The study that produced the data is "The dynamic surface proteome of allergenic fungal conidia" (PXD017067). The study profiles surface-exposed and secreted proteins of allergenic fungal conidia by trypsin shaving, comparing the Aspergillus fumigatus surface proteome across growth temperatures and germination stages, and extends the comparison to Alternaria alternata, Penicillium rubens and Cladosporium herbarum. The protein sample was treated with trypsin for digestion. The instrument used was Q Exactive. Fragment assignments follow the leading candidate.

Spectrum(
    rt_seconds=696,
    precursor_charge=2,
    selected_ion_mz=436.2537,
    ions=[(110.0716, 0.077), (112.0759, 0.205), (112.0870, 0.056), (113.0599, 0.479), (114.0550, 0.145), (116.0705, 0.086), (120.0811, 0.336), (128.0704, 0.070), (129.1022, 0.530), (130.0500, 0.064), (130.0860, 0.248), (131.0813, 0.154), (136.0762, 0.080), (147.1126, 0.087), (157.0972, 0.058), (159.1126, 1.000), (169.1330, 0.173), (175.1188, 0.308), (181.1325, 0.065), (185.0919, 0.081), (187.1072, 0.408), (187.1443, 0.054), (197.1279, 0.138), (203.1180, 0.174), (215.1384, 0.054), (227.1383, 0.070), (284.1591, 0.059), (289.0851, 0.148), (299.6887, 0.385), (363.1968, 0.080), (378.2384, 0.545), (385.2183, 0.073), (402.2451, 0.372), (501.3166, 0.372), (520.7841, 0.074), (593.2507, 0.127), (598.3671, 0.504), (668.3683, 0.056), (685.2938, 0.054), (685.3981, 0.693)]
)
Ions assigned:
175.1188	y1 +R
402.2451	y3 +VQ
501.3166	y4 +V
598.3671	y5 +P
299.6887	y5^2
685.3981	y6 +S
187.1072	b2 +SV
385.2183	y3-NH3
668.3683	y6-NH3
159.1126	a2
157.0972	internal SP-CO
169.1330	internal PV-CO
185.0919	internal SP
197.1279	internal PV
284.1591	internal VSP
112.0870	Imm-R-NH3
Likeliest peptide: SVSPVVQR
Confidence: high
Molecular formula: C37H66N12O12; Theoretical neutral mass: 870.4923 Da; Intensity explained: 54%; Bond coverage: 5 of 7; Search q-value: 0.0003